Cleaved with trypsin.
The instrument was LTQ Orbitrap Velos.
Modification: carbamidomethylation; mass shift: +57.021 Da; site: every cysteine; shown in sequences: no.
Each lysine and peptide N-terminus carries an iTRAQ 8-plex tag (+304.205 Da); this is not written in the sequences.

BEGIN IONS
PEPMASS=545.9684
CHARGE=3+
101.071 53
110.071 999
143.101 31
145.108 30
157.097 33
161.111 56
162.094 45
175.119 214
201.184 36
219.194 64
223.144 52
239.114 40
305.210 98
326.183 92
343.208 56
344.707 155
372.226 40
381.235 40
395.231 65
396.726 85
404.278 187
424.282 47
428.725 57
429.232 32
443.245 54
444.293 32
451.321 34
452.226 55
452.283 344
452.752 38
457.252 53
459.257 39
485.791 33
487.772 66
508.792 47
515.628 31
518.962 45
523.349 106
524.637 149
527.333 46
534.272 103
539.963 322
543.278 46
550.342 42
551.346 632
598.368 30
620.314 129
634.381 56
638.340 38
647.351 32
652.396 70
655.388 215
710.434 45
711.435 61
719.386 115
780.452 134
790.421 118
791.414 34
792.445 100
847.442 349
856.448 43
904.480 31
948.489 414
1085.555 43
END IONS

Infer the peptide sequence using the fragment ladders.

The precursor is at m/z 545.9684, its charge is 3+, and its neutral mass is 1634.883 Da.

y series, read from the C-terminus, starting from water plus a proton (19.018):
y1 175.119: +156.101 = R
y3 343.208: +168.089 = a gap consistent with A + P
y4 457.252: +114.044 = N
y5 620.314: +163.062 = Y
y7 790.421: +170.107 = a gap consistent with A + V, or G + L/I
y8 847.442: +57.021 = G
y9 948.489: +101.047 = T
y10 1085.555: +137.066 = H
Spacing between the final y ion and MH+: 550.34 = a gap consistent with F + V, after taking off the terminal +304.21

b series (read from the N-terminus; start 1.007, a proton):
b1 452.283: +451.276 = F with the terminal +304.21
b2 551.346: +99.063 = V

Combined: FVHTG{170.107}YN{168.089}R. These steps give only the mass of each gap.

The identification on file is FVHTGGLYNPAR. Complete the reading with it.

The gap of 170.107 is GL, calculated 170.106.
The gap of 168.089 is PA, calculated 168.090.
Total: 1634.884 Da calculated, 1634.883 Da from the precursor.

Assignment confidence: very strong, 99%
Assignments: 110.07 -> immonium H, 551.35 -> b2, 948.49 -> y9, 847.44 -> y8, 452.28 -> b1, 539.96 -> prec-H2O(3+), 175.12 -> y1, 344.71 -> b3(2+), 620.31 -> y5, 790.42 -> y7, 523.35 -> a2, 534.27 -> y10-H2O(2+), 305.21 -> tag ion, 326.18 -> y3-NH3, 395.23 -> b4(2+), 343.21 -> y3, 443.25 -> b6-H2O(2+), 457.25 -> y4, 508.79 -> b7(2+), 424.28 -> a1, 543.28 -> y10(2+), 1085.56 -> y10, 239.11 -> int(HT), 638.34 -> b9-H2O(2+), 647.35 -> b9(2+)